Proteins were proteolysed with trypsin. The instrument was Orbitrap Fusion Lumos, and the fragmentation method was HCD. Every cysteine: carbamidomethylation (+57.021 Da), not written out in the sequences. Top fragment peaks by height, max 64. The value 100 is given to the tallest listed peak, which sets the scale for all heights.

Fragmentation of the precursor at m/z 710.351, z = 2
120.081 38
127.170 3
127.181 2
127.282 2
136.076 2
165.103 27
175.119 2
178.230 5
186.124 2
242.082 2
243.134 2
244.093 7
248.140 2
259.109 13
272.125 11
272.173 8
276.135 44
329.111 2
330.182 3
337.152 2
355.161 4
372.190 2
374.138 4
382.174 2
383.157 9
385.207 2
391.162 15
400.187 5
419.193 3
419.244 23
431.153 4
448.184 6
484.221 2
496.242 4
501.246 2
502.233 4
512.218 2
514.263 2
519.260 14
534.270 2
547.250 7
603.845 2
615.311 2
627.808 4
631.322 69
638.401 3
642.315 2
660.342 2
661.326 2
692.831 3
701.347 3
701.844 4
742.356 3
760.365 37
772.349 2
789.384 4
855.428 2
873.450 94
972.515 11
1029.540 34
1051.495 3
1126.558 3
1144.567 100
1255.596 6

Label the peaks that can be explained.
175.119 (y1), 272.173 (y2), 419.244 (y3), 534.270 (y4), 631.322 (y5), 760.365 (y6), 873.450 (y7), 972.515 (y8), 1029.540 (y9), 1144.567 (y10), 276.135 (b2), 391.162 (b3), 448.184 (b4), 547.250 (b5), 660.342 (b6), 789.384 (b7), 742.356 (y6-H2O), 1126.558 (y10-H2O), 1255.596 (y11-NH3), 627.808 (y11-H2O++), 259.109 (b2-NH3), 374.138 (b3-NH3), 431.153 (b4-NH3), 772.349 (b7-NH3), 248.140 (a2), 519.260 (a5), 701.347 (p-H2O++), 701.844 (p-NH3++), 243.134 (int LE), 244.093 (int QD), 272.125 (int DGV), 385.207 (int DGVL), 400.187 (int QDGV), 120.081 (imm(F))

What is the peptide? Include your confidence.
FQDGVLEPDFPR (99%)

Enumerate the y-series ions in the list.
y1, y2, y3, y4, y5, y6, y7, y8, y9 and y10.

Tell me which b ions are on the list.
b2, b3, b4, b5, b6 and b7.

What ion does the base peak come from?
Ion y10 is the peak at m/z 1144.567: the last 10 residues (DGVLEPDFPR), charge 1+.